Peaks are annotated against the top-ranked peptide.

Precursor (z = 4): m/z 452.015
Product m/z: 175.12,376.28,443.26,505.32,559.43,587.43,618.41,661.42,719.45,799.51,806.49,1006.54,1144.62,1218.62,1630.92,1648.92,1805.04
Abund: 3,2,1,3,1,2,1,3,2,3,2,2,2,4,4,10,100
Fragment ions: y1 at 175.12, a1 at 559.43, b1 at 587.43, y3 at 661.42, b3 at 799.51, y6 at 1006.54, b6 at 1144.62, y8 at 1218.62, b8 at 1630.92, parent at 1805.04
Candidates:
1. [TMT6plex]-K[TMT6plex]PDTEDK[TMT6plex]ER | 99%
Modified residues: a TMT 6/10/11-plex tag on the N-terminus, a TMT 6/10/11-plex tag on K1 and a TMT 6/10/11-plex tag on K7 | Elemental formula: C69[13C]12H136N17[15N]3O25 | Bonds covered: 4 of 8 | Source protein: Calcium uptake protein 1, mitochondrial (Micu1, Q8VCX5) | Residues: 67-75 | Protein's organism: Mus musculus

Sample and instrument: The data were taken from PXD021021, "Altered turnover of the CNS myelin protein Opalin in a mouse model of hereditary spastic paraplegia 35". Taxon: Mus musculus. Sample details: material: brain myelin; mixed conditions: wild type and FA2H knockout at 6, 13 and 17 months. The digesting enzyme was trypsin. Instrument: LTQ Orbitrap Velos. Processing: isotope clusters collapsed and converted to charge 1; other peaks left as measured.